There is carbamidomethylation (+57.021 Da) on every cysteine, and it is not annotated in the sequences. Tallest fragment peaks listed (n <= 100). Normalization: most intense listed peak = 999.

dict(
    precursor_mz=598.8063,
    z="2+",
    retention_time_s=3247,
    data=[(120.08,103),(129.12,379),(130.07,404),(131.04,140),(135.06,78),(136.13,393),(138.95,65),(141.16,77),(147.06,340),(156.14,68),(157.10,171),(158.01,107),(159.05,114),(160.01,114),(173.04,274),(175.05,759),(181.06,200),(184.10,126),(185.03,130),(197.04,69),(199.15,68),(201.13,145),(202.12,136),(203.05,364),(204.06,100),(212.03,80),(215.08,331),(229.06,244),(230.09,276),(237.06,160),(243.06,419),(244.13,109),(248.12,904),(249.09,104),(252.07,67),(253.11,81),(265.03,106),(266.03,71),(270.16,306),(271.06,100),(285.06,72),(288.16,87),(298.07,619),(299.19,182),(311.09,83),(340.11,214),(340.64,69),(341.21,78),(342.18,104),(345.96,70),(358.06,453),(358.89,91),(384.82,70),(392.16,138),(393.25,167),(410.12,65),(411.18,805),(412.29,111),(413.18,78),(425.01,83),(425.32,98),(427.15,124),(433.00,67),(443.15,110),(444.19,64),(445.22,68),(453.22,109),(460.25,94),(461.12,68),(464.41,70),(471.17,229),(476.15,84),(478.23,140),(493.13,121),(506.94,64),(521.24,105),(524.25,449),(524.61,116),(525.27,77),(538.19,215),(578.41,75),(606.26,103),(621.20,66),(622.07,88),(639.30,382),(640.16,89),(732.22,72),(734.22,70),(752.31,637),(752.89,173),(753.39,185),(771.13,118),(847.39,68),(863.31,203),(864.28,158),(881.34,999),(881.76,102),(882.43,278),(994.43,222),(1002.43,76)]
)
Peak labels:
mz,ion
129.12,y1-H2O+
130.07,y1-NH3+
136.13,immonium Y
147.06,y1+
175.05,a2+
185.03,b2-H2O+
203.05,b2+
230.09,y2-H2O+
248.12,y2+
288.16,a3+
298.07,b3-H2O+
411.18,y3+
412.29,y3+ isotope
427.15,b4-H2O+
445.22,b4+
524.25,y4+
621.20,y5-H2O+
639.30,y5+
640.16,y5+ isotope
752.31,y6+
881.34,y7+
994.43,y8+
Best hit: DSLEIDIYTK (0.99)
Precursor mass error: +0.7 ppm | Explained intensity: 46% | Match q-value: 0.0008 | Order not fixed by the main ion series: D1-S2

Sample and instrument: The peptides result from digestion with trypsin. Fragmentation used: HCD. Fragments were measured at unit resolution, so match them within 0.5 m/z.